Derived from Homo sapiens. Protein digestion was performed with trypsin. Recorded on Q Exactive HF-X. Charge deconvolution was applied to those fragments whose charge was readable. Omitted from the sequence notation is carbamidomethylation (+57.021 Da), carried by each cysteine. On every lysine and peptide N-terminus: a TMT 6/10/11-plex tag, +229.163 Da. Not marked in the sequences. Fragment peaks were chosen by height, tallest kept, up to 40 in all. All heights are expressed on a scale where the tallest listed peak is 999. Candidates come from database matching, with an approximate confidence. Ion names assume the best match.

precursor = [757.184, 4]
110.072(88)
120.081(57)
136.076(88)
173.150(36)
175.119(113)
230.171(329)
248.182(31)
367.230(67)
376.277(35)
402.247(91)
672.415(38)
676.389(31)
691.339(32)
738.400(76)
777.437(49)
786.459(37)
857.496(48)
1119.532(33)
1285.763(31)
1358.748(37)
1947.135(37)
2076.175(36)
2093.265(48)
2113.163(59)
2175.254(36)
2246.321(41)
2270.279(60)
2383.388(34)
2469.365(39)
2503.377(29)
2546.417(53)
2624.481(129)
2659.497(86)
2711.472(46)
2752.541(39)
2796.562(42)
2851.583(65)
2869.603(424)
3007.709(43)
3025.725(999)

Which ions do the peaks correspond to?
p (3025.725), tag ion (230.171), b17 (2624.481), y1 (175.119), y3 (402.247), imm. H (110.072), y19 (2659.497), b4 (738.400), b1 (367.230), y18 (2546.417), b12 (2093.265), b18 (2752.541), y13 (1947.135), y15 (2175.254), y14 (2076.175), y10 (1119.532), y6 (691.339)

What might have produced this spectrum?
HLEEIVEKLKGELESSDQVR
How sure: confident, 99%
Alternatives: none close

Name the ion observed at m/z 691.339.
The ion y6 gives the peak at m/z 691.339; it corresponds to the last 6 residues (SSDQVR), charge 1+.

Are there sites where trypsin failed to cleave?
The missed-cleavage count is 2, with no cut after K8 and K10.